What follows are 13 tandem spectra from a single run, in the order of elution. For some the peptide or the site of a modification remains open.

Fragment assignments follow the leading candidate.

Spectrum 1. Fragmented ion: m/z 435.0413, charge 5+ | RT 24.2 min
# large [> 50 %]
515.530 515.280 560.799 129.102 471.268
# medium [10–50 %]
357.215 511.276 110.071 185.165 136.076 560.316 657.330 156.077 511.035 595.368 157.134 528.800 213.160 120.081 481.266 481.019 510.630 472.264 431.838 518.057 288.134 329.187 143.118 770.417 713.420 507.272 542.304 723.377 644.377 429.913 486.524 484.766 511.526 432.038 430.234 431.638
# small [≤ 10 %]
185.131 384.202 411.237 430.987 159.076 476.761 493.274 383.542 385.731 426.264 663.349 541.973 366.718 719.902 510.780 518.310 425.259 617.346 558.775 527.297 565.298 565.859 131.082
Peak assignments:
  156.077 y1+
  425.259 y3+
  595.368 y5+
  366.718 y6++
  644.377 y11++
  429.913 y11+++
  510.630 y14+++
  431.638 prec-NH3^5
  110.071 imm(H)
  431.838 prec-NH3^5 M+1
  432.038 prec-NH3^5 M+2
Shortlist:
1) LDREQGGKDKLQAHGIRLH [good, 90%]
Bonds covered: 6 of 18
Protein's organism: Homo sapiens

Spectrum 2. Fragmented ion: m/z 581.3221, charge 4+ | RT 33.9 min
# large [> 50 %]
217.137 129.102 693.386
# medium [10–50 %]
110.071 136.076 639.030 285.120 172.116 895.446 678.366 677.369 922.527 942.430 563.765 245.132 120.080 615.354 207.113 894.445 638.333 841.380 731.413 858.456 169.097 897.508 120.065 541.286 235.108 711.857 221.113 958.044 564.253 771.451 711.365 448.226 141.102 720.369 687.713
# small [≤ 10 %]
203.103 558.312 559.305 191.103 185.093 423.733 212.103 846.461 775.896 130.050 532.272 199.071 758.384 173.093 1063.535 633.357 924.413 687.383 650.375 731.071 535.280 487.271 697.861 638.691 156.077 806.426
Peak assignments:
  285.120 y2+
  207.113 y3++
  711.365 y6+
  858.456 y7+
  771.451 y13++
  922.527 y16++
  615.354 y16+++
  958.044 y17++
  639.030 y17+++
  693.386 y18+++
  731.071 y19+++
  245.132 b2+
  130.050 y1-H2O+
  217.137 a2+
  235.108 internal YA
  110.071 imm(H)
  120.080 imm(F)
  136.076 imm(Y)
Shortlist:
1) MIYASSKDAIKKKFQGIKHE [good, 90%]
Bonds covered: 9 of 19
Protein's organism: Homo sapiens

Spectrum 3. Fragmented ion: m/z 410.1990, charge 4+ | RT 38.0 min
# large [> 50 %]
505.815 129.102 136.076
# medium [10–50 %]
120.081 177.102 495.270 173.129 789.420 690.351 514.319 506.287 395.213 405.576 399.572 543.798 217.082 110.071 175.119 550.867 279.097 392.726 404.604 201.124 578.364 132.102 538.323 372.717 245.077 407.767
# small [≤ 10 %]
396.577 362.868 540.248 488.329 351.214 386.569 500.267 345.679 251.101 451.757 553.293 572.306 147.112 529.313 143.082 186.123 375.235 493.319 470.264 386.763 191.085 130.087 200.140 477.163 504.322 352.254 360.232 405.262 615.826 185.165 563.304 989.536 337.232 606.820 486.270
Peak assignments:
  553.293 y4+
  690.351 y5+
  345.679 y5++
  789.420 y6+
  395.213 y6++
  451.757 y7++
  989.536 y8+
  495.270 y8++
  543.798 y9++
  362.868 y9+++
  572.306 y10++
  615.826 y11++
  279.097 b2+
  486.270 y8-H2O++
  563.304 y10-H2O++
  606.820 y11-H2O++
  477.163 b4-H2O+
  251.101 a2+
  110.071 imm(H)
  120.081 imm(F)
  136.076 imm(Y)
Shortlist:
1) YDESGPSIVHRKCF [firm, 99%]
Bonds covered: 9 of 13

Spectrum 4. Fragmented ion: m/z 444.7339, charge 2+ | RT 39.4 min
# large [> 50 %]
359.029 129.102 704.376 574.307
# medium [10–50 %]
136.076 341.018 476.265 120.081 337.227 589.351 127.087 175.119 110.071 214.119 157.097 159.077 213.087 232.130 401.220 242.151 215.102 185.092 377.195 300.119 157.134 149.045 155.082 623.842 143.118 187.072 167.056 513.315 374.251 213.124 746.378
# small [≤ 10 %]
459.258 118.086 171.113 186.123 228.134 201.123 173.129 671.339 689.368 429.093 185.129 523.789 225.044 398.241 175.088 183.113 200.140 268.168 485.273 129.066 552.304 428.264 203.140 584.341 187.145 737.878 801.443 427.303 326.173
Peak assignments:
  175.119 y1+
  377.195 y3+
  476.265 y4+
  589.351 y5+
  704.376 y6+
  401.220 y7++
  185.092 b2+
  300.119 b3+
  157.097 a2+
  326.173 internal PDL
Shortlist:
1) SPDLVVCR [firm, 99%]
Bonds covered: 6 of 7
Protein's organism: Homo sapiens

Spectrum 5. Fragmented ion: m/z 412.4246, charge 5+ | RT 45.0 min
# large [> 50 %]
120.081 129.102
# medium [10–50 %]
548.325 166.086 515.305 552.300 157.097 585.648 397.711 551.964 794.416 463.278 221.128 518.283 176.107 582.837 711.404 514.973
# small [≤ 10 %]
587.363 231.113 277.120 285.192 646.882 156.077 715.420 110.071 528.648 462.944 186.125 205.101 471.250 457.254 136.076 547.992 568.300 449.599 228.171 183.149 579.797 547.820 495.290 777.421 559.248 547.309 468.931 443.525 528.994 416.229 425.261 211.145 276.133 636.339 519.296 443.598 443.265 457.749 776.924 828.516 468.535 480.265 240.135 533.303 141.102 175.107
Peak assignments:
  587.363 y6+
  715.420 y7+
  828.516 y8+
  547.309 y11++
  582.837 y12++
  646.882 y13++
  711.404 y14++
  776.924 y15++
  518.283 y15+++
  551.964 y16+++
  585.648 y17+++
  157.097 b2+
  129.102 a2+
  110.071 imm(H)
  120.081 imm(F)
  552.300 y16+++ M+1
  777.421 y15++ M+1
Shortlist:
1) GVFTTMEKAGAHLQGGAKRV [firm, 99%]
Bonds covered: 11 of 19
Protein's organism: Homo sapiens

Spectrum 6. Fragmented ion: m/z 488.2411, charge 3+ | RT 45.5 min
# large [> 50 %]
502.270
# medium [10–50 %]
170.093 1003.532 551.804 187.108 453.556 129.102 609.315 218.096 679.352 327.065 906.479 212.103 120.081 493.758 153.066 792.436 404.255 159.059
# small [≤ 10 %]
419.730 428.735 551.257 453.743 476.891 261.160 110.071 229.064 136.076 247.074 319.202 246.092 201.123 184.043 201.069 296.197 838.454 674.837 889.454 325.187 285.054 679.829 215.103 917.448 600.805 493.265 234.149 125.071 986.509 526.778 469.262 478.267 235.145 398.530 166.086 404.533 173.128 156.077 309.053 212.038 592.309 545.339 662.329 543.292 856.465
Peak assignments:
  166.086 y1+
  551.257 y4+
  679.352 y5+
  792.436 y6+
  906.479 y7+
  453.743 y7++
  1003.532 y8+
  502.270 y8++
  551.804 y9++
  609.315 y10++
  674.837 y11++
  246.092 b2+
  662.329 y5-NH3+
  889.454 y7-NH3+
  986.509 y8-NH3+
  493.265 y8-H2O++
  493.758 y8-NH3++
  543.292 y9-NH3++
  600.805 y10-NH3++
  229.064 b2-NH3+
  218.096 a2+
  187.108 internal DV-CO
  212.103 internal PN
  215.103 internal DV
  247.074 internal MD
  325.187 internal PNI
  120.081 imm(F)
Shortlist:
1) NMDVPNIKRNDF [firm, 99%]
Bonds covered: 9 of 11

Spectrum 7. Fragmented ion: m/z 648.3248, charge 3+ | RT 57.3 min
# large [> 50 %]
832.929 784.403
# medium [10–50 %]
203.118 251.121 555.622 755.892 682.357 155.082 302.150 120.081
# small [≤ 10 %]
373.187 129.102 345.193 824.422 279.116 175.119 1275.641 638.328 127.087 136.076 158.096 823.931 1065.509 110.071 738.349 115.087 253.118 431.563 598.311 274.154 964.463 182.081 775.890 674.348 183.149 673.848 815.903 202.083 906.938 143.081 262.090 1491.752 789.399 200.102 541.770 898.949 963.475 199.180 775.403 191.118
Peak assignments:
  175.119 y1+
  738.349 y6+
  541.770 y9++
  598.311 y10++
  682.357 y12++
  755.892 y13++
  784.403 y14++
  832.929 y15++
  555.622 y15+++
  279.116 b2+
  963.475 y8-H2O+
  964.463 y8-NH3+
  1065.509 y9-NH3+
  1275.641 y11-NH3+
  638.328 y11-NH3++
  673.848 y12-NH3++
  775.403 y14-H2O++
  775.890 y14-NH3++
  823.931 y15-H2O++
  824.422 y15-NH3++
  251.121 a2+
  127.087 internal PG-CO
  155.082 internal PG
  302.150 internal PGF
  373.187 internal PGFA
  120.081 imm(F)
  136.076 imm(Y)
  674.348 y12-NH3++ M+1
Shortlist:
1) FMPGFAPLTSRGSQQYR [firm, 99%]
Bonds covered: 8 of 16

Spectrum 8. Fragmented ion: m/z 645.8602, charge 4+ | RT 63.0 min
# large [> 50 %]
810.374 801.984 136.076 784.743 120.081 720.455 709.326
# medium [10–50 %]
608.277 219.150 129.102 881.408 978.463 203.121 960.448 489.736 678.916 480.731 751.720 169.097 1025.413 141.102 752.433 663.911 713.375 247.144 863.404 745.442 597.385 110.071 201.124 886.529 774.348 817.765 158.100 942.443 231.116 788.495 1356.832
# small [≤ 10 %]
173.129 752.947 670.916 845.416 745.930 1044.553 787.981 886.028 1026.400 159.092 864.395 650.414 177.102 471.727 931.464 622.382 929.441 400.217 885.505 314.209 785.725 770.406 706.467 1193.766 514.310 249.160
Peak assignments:
  608.277 y5+
  709.326 y6+
  810.374 y7+
  881.408 y8+
  978.463 y9+
  489.736 y9++
  247.144 b2+
  663.911 b12++
  720.455 b13++
  801.984 b14++
  886.028 b16++
  863.404 y8-H2O+
  960.448 y9-H2O+
  480.731 y9-H2O++
  219.150 a2+
  141.102 internal PA-CO
  169.097 internal PA
  173.129 internal LS-CO
  201.124 internal LS
  314.209 internal LSI
  120.081 imm(F)
  136.076 imm(Y)
  886.529 b16++ M+1
Shortlist:
1) VFGPDKKLKLSILYPATTGRNFD [good, 90%]
Bonds covered: 8 of 22
Protein's organism: Homo sapiens

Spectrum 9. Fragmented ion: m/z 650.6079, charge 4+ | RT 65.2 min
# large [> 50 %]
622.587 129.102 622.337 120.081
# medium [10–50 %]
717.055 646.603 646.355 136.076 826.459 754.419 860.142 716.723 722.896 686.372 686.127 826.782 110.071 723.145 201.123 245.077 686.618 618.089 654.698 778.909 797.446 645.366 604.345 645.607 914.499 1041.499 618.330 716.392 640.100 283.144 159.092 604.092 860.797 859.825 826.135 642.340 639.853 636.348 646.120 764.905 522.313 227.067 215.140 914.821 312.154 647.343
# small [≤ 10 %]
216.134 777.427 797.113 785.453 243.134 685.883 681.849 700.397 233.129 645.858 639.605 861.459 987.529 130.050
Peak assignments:
  522.313 y8++
  700.397 y11++
  764.905 y12++
  604.092 y19++++
  778.909 b13++
  647.343 b16+++
  646.355 prec-NH3++++
  604.345 y19++++ M+1
  646.603 prec-NH3++++ M+1
Shortlist:
1) GETLRRTKEEINELNRMIQRL [tentative, 60%]

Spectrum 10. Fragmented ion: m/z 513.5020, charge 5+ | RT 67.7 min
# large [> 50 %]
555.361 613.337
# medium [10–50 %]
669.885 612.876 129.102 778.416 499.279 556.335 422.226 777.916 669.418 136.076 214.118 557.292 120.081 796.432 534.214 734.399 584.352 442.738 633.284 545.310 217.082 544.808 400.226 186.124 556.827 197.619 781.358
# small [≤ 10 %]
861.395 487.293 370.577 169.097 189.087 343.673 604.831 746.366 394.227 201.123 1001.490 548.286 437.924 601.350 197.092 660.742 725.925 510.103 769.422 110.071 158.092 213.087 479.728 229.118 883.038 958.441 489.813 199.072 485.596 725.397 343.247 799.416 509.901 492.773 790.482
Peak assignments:
  343.247 y5++
  555.361 y9++
  370.577 y9+++
  612.876 y10++
  669.418 y11++
  790.482 y13++
  883.038 y15++
  422.226 b4+
  343.673 b6++
  799.416 b7+
  492.773 b9++
  557.292 b10++
  485.596 b13+++
  548.286 b10-H2O++
  604.831 b11-H2O++
  509.901 prec-H2O^5
  510.103 prec-NH3^5
  110.071 imm(H)
  136.076 imm(Y)
Shortlist:
1) ARGHYTIGKEIIDPVLDRIRKL [good, 90%]
Bonds covered: 9 of 21
Protein's organism: Homo sapiens

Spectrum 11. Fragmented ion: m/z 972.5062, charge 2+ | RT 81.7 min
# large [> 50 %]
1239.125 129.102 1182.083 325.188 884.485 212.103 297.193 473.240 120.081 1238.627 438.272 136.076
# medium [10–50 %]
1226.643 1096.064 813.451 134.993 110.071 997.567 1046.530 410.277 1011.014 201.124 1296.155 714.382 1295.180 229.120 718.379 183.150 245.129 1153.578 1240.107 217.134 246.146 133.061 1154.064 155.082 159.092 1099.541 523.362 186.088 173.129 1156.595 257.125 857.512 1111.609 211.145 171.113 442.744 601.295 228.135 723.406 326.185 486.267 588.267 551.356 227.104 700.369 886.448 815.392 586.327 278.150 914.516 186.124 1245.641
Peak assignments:
  133.061 y1+
  246.146 y2+
  718.379 y6+
  486.267 b5+
  601.295 b6+
  714.382 b7+
  813.451 b8+
  884.485 b9+
  442.744 b9++
  997.567 b10+
  1111.609 b11+
  1226.643 b12+
  228.135 y2-H2O+
  229.120 y2-NH3+
  700.369 y6-H2O+
  815.392 y7-H2O+
  473.240 internal DPFI
  586.327 internal PFIDL
  120.081 imm(F)
Shortlist:
1) NSGKVDIVAINDPFIDLN [firm, 99%]
Bonds covered: 10 of 17
Protein's organism: Homo sapiens

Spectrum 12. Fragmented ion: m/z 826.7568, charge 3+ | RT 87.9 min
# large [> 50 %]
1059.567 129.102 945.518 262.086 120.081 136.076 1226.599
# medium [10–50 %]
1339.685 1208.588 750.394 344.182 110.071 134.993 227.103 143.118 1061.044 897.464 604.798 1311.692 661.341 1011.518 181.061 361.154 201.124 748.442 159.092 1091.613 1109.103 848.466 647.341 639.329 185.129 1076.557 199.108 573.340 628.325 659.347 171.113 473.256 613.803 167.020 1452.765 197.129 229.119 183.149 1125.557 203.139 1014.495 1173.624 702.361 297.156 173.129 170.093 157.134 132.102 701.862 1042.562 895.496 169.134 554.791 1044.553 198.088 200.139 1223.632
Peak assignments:
  573.340 y5+
  848.466 y8+
  945.518 y9+
  473.256 y9++
  1076.557 y10+
  1223.632 y11+
  1059.567 y18++
  1109.103 y19++
  262.086 b2+
  361.154 b3+
  554.791 b9++
  628.325 b10++
  701.862 b11++
  1173.624 y20-H2O++
  198.088 b2-CH4SO+
  297.156 b3-CH4SO+
  110.071 imm(H)
  120.081 imm(F)
  702.361 b11++ M+1
Shortlist:
1) NM(ox)VPFPRLHFFMPGFAPLTSR [good, 90%]
Bonds covered: 8 of 20

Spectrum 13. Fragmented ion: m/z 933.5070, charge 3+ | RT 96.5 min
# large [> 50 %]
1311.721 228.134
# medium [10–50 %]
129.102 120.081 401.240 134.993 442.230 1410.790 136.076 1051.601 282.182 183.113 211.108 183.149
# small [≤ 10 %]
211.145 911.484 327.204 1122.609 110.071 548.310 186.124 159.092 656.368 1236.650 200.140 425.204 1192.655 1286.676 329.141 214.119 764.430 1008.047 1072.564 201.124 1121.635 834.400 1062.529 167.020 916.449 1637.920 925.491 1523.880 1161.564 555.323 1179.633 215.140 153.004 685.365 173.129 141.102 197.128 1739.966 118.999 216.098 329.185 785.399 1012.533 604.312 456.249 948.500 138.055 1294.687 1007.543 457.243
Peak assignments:
  401.240 y4+
  548.310 y5+
  685.365 y6+
  1051.601 y9+
  1311.721 y11+
  1410.790 y12+
  1523.880 y13+
  1637.920 y14+
  1007.543 y17++
  1122.609 y19++
  1236.650 y21++
  228.134 b2+
  327.204 b3+
  442.230 b4+
  555.323 b5+
  656.368 b6+
  785.399 b7+
  1161.564 b10+
  1294.687 y11-NH3+
  925.491 y16-NH3++
  211.108 b2-NH3+
  425.204 b4-NH3+
  200.140 a2+
  183.149 internal PL-CO
  186.124 internal NV-CO
  197.128 internal VP
  211.145 internal PL
  214.119 internal NV
  215.140 internal LT
  216.098 internal TN
  282.182 internal PLA
  457.243 internal QTNL
  110.071 imm(H)
  120.081 imm(F)
  136.076 imm(Y)
  1008.047 y17++ M+1
Shortlist:
1) LNVDLTEFQTNLVPYPRIHFPLAT [good, 90%]
Bonds covered: 14 of 23

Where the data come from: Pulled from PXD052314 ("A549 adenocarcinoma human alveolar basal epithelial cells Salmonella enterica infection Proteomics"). Species listed for the study: Escherichia coli and Homo sapiens. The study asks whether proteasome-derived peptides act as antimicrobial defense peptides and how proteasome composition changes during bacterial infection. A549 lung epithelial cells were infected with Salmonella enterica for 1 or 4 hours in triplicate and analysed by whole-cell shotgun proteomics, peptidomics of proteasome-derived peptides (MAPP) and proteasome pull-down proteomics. A549 cells infected with Salmonella enterica; MAPP proteasome-peptide isolation, proteasome pull-down and whole-cell extract; trypsin digestion for shotgun; label-free LC-MS/MS on Orbitrap Exploris 480. The sample: strain: A549; material: cells. No digest: the peptides were measured without adding a protease. Fragmentation: HCD; instrument: Orbitrap Exploris 480.